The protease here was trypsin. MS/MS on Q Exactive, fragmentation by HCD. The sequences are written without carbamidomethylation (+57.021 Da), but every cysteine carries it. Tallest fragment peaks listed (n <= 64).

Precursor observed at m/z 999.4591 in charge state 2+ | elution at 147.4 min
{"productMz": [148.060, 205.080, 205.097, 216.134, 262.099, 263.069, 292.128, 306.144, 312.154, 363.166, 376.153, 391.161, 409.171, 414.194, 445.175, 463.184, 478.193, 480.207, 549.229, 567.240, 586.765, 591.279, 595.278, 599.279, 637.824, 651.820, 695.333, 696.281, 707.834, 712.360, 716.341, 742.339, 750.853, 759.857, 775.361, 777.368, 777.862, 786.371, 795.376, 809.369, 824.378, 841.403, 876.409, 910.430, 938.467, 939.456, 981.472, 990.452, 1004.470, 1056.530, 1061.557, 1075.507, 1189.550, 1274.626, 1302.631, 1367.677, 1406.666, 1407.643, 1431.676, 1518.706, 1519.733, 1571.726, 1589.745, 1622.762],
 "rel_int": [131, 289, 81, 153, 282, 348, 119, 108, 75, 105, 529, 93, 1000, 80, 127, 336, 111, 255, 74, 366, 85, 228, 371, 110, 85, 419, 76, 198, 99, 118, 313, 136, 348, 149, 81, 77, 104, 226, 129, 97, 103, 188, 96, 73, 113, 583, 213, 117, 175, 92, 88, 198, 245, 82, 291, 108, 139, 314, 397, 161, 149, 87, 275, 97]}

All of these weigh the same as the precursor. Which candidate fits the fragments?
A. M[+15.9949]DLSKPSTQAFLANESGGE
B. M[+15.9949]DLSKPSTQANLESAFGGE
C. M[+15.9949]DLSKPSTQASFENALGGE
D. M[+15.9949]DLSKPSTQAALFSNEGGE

M[+15.9949]DLSKPSTQANLESAFGGE (B). Series b and y, matched ions: 13 for A, 27 for B, 13 for C and 13 for D.

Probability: 99%
Fragment matches: {"y1": 148.06, "y2": 205.08, "internal FG": 205.10, "internal SK": 216.13, "b2": 263.07, "internal SAF": 306.14, "b3-CH4SO": 312.15, "internal SAFG": 363.17, "b3": 376.15, "y4-H2O": 391.16, "y4": 409.17, "internal PSTQ": 414.19, "b4-H2O": 445.18, "b4": 463.18, "y5": 480.21, "y6-H2O": 549.23, "y6": 567.24, "b11-NH3++": 586.77, "b5": 591.28, "b11++": 595.28, "internal PSTQAN": 599.28, "b12++": 651.82, "y7": 696.28, "b13-NH3++": 707.83, "b13++": 716.34, "b14-H2O++": 750.85, "b14++": 759.86, "b7": 775.36, "b15-H2O++": 786.37, "b15++": 795.38, "y8": 809.37, "b8": 876.41, "precursor-H2O++": 990.45, "b9": 1004.47, "b10": 1075.51, "b11": 1189.55, "b12": 1302.63, "b13-CH4SO": 1367.68, "y14": 1407.64, "b13": 1431.68, "b14": 1518.71, "b15-H2O": 1571.73, "b15": 1589.75, "y16": 1622.76}